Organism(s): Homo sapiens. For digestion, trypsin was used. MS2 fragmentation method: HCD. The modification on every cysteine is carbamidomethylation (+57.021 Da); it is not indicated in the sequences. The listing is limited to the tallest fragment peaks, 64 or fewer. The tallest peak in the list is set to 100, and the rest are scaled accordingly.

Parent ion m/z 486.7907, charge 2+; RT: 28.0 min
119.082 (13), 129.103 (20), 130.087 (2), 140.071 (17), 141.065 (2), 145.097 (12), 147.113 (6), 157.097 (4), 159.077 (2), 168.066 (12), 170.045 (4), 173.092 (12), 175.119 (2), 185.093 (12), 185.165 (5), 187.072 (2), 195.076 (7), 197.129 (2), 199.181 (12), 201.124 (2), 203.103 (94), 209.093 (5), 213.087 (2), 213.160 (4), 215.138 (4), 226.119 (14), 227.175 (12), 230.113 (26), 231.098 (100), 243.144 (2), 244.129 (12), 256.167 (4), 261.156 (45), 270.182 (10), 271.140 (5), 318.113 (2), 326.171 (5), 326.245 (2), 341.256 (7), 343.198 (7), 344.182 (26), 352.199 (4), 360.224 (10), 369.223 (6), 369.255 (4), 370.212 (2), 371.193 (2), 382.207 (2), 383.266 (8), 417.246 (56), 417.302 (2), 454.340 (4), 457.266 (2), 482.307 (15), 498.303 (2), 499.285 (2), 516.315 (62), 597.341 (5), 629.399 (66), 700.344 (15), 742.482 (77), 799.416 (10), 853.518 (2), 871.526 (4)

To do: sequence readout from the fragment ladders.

The precursor is at m/z 486.7907, its charge is 2+, and its neutral mass is 971.567 Da.

y series from the C-terminal end, starting value H2O + H+ (19.018):
y1 147.113: +128.095 = K
y2 261.156: +114.043 = N
y3 360.224: +99.068 = V
y4 417.246: +57.022 = G
y5 516.315: +99.069 = V
y6 629.399: +113.084 = L/I
y7 742.482: +113.083 = L/I
y8 871.526: +129.044 = tentatively E
What remains between the final y ion and the whole peptide (MH+)? 101.05 = T

Series: b; read from: N-terminus; start: a proton (1.007):
b2 231.098: +230.091 = a gap that could be E + T, or M + V
b3 344.182: +113.084 = L/I
b4 457.266: +113.084 = L/I

These steps get as far as T<129.044>LLVGVNK, leaving the gaps open. L = Leu or Ile.

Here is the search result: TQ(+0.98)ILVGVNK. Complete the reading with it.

129.044 = Q(+0.98) (calculated 129.043)
Whole peptide: calculated 971.565 Da, measured 971.567.

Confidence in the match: confident, 99%
Ion assignments: 129.103 y1-H2O, 130.087 y1-NH3, 147.113 y1, 157.097 int(VG), 185.165 int(LV-CO), 199.181 int(IL-CO), 203.103 a2, 213.087 b2-H2O, 213.160 int(LV), 227.175 int(IL), 231.098 b2, 243.144 y2-H2O, 244.129 y2-NH3, 256.167 int(VGV), 261.156 y2, 270.182 int(LVG), 271.140 int(GVN), 326.171 b3-H2O, 326.245 int(ILV), 343.198 y3-NH3, 344.182 b3, 360.224 y3, 370.212 int(VGVN), 383.266 int(ILVG), 417.246 y4, 457.266 b4, 499.285 y5-NH3, 516.315 y5, 629.399 y6, 742.482 y7, 871.526 y8